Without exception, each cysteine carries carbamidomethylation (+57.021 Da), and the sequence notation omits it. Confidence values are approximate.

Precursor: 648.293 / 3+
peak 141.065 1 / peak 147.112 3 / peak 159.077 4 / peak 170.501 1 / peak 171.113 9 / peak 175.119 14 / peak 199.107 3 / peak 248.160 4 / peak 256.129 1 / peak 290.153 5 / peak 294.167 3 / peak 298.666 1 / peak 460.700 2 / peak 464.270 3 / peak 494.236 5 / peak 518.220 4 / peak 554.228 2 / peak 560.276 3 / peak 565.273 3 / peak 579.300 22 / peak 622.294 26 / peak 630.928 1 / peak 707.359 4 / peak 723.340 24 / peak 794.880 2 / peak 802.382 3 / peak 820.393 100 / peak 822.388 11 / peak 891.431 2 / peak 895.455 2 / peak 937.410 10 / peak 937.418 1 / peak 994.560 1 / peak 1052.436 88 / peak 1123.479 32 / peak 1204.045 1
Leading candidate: RHGLDQDDDAPTGAFGDR
Reliability: 99%
Monoisotopic mass: 1941.8565 Da; Share of listed intensity explained: 93%; From protein: Probable rRNA-processing protein EBP2 homolog (C18A3.3, Q09958); Taxon: Caenorhabditis elegans; Observed mass: 1941.857 Da
Ion assignments:
| m/z | ion |
|---|---|
| 820.393 | y8 |
| 1052.436 | b9 |
| 1123.479 | b10 |
| 622.294 | y6 |
| 723.340 | y7 |
| 579.300 | b5 |
| 175.119 | y1 |
| 822.388 | b7 |
| 937.410 | b8 |
| 171.113 | int. GL |
| 494.236 | y4 |
| 290.153 | b5++ |
| 159.077 | int. TG |
| 707.359 | b6 |
| 565.273 | y5 |
| 464.270 | b4 |
| 199.107 | int. PT |
| 802.382 | y8-H2O |
| 294.167 | b2 |
| 891.431 | y9 |
| 460.700 | b8-NH3++ |
| 141.065 | int. TG-H2O |
| 256.129 | int. PTG |

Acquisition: The origin of the sample is Caenorhabditis elegans. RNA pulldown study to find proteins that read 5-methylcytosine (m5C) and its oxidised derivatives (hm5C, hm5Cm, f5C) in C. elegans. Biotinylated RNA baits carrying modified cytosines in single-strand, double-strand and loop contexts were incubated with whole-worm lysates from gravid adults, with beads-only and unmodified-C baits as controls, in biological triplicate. Conditions of this sample: material: whole worm lysate, RNA bait pulldown; time: gravid adult; medium: NGM plates with E. coli HB101. Proteins were cut into peptides with trypsin. Instrument for these spectra: Q Exactive. The software merged each recognised isotope cluster into one peak at charge 1.